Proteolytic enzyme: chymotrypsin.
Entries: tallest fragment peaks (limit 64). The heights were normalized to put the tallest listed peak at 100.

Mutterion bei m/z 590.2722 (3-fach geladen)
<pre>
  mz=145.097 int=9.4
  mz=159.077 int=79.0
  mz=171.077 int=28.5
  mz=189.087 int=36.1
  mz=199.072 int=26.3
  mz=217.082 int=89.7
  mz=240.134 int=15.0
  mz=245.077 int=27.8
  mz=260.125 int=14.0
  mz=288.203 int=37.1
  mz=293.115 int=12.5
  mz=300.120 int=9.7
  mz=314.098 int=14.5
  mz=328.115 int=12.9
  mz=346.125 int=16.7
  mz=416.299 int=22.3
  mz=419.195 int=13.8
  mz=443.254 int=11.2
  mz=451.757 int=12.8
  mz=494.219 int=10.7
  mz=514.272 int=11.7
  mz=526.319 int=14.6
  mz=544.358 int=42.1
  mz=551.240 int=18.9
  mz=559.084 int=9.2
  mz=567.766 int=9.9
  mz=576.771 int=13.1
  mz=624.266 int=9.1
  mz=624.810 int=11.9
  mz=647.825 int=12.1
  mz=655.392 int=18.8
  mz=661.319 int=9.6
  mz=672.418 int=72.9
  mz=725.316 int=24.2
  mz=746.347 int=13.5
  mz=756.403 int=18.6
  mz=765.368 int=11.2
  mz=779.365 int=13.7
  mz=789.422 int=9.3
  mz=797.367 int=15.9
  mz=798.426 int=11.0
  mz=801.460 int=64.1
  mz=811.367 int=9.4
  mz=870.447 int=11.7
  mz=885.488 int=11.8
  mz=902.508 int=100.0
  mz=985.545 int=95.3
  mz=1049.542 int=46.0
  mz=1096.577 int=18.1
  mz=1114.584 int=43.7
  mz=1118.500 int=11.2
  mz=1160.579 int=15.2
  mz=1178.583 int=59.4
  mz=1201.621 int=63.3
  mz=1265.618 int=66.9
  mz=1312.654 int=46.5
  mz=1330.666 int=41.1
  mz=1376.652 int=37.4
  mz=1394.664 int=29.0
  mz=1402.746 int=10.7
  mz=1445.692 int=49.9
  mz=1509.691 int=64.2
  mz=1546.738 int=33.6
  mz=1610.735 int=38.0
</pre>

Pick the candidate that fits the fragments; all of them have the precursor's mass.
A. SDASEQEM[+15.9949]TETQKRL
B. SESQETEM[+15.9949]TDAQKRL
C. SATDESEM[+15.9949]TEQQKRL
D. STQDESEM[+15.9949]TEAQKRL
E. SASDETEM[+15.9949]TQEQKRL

C, that is, SATDESEM[+15.9949]TEQQKRL. Totals of matched b and y ions: 3 for A, 4 for B, 15 for C, 4 for D and 10 for E.

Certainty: very strong
Marked peaks:
902.508	y7
985.545	y8-CH4SO
217.082	int. TD
159.077	b2
672.418	y5
1265.618	y10
1509.691	y12
801.460	y6
1201.621	y10-CH4SO
1178.583	y9
1445.692	y12-CH4SO
1049.542	y8
1114.584	y9-CH4SO
544.358	y4
1330.666	y11-CH4SO
1610.735	y13
1376.652	y11-H2O
288.203	y2
189.087	int. TD-CO
1546.738	y13-CH4SO
1394.664	y11
245.077	int. DE
199.072	int. TD-H2O
416.299	y3
655.392	y5-NH3
346.125	int. TDE
1160.579	y9-H2O
260.125	b3
746.347	y12-H2O^2
328.115	int. TDE-H2O
451.757	y7^2
885.488	y7-NH3